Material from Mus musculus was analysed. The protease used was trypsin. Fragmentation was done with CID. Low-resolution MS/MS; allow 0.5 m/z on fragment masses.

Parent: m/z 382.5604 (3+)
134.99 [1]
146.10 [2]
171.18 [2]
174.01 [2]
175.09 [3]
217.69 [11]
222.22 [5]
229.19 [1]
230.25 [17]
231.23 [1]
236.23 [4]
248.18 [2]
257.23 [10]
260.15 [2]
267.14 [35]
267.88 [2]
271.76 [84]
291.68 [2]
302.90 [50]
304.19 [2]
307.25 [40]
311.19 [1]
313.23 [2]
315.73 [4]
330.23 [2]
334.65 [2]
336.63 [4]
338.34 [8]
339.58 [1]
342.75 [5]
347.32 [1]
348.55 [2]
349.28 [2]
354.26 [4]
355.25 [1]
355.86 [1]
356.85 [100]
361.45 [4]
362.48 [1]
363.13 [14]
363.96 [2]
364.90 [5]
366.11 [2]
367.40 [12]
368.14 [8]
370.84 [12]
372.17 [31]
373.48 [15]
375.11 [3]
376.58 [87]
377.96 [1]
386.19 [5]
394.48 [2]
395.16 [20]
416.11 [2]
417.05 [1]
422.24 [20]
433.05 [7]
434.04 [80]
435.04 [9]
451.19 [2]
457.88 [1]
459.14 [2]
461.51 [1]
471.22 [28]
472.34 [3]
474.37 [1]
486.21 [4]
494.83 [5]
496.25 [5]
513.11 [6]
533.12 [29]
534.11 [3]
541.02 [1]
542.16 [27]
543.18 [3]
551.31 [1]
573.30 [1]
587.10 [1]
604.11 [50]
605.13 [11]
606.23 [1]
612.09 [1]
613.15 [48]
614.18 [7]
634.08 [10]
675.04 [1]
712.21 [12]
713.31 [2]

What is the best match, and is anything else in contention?
[+229.1629]-QIAAVMQR (prob. 99%)

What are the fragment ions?
| m/z | ion |
|---|---|
| 217.69 | y3++ |
| 267.14 | y4++ |
| 302.90 | y2 |
| 307.25 | b4++ |
| 356.85 | b5++ |
| 376.58 | precursor-H2O+++ |
| 395.16 | y7++ |
| 422.24 | b6++ |
| 434.04 | y3 |
| 435.04 | y3 iso1 |
| 471.22 | b2 |
| 472.34 | b2 iso1 |
| 486.21 | b7++ |
| 533.12 | y4 |
| 534.11 | y4 iso1 |
| 542.16 | b3 |
| 543.18 | b3 iso1 |
| 604.11 | y5 |
| 605.13 | y5 iso1 |
| 613.15 | b4 |
| 614.18 | b4 iso1 |
| 712.21 | b5 |
| 713.31 | b5 iso1 |

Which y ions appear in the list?
y2, y3, y4, y5 and y7.

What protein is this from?
Aspartate aminotransferase, cytoplasmic (Got1, P05201), residues 208 to 215.

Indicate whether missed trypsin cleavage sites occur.
None present.